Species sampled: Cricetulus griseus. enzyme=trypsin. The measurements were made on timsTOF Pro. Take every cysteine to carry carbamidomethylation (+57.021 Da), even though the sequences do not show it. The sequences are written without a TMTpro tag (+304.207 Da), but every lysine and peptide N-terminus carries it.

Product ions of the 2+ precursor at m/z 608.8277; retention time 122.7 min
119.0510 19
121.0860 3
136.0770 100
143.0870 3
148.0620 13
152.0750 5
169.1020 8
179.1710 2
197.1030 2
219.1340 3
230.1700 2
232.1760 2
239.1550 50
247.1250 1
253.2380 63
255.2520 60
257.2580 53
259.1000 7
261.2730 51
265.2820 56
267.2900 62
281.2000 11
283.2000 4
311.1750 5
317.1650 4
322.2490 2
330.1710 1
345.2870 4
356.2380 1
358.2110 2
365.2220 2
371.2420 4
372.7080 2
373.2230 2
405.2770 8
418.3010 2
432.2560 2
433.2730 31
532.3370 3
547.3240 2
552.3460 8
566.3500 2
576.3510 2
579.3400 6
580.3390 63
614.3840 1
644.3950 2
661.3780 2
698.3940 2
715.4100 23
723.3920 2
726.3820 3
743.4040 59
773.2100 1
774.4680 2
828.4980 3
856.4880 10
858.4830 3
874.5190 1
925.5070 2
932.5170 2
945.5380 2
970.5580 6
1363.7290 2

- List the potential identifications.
    QFYINVE (firm, 98%)

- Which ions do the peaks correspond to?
  136.08 imm Y, 148.06 y1, 247.13 y2, 405.28 a1, 433.27 b1, 552.35 a2, 580.34 b2, 715.41 a3, 726.38 b3-NH3, 743.40 b3, 828.50 a4, 856.49 b4

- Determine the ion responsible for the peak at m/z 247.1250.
  The ion observed at m/z 247.1250 is y2. It represents the last 2 residues (VE), charge 1+.